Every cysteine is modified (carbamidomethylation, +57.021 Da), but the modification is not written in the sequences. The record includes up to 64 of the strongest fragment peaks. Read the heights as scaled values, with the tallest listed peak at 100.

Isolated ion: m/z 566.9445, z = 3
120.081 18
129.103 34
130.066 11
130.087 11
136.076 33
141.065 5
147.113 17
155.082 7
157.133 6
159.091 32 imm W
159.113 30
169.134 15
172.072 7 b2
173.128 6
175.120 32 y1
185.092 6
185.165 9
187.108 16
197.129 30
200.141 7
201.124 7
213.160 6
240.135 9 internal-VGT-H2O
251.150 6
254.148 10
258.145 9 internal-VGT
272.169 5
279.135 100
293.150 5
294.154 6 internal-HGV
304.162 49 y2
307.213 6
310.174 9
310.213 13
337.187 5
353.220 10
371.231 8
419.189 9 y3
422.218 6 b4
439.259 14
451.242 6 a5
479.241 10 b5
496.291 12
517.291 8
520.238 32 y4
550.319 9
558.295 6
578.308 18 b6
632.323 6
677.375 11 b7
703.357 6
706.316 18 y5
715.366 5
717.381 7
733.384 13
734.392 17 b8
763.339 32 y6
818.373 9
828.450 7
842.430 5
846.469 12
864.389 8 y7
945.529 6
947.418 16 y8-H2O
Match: NGIHGVVGTTGWTDER (99%)
Mods: none
Molecular formula: C72H111N23O25
Monoisotopic mass: 1697.8121 Da
Precursor error: -0.3 ppm
Backbone bonds with an ion: 13 of 15
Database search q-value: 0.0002
Source protein: 4-hydroxy-tetrahydrodipicolinate reductase (dapB, A0ABY3YY15)
Position in protein: 71-86
Protein's organism: Streptomyces rimosus
Stretches of unproven order: N1-G2, I3-H4

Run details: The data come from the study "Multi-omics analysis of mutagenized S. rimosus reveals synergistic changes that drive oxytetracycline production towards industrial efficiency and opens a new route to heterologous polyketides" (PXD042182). The sample was sourced from Streptomyces rimosus subsp. rimosus. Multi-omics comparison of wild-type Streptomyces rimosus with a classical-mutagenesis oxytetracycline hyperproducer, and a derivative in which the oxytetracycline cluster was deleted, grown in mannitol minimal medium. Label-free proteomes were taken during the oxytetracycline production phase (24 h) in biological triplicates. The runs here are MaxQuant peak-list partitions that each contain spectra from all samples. Sample conditions: material: cells. The digesting enzyme was trypsin. Spectra from Q Exactive HF. Peaks come from MaxQuant's processed lists, in which most multiply charged fragments are given as 1+.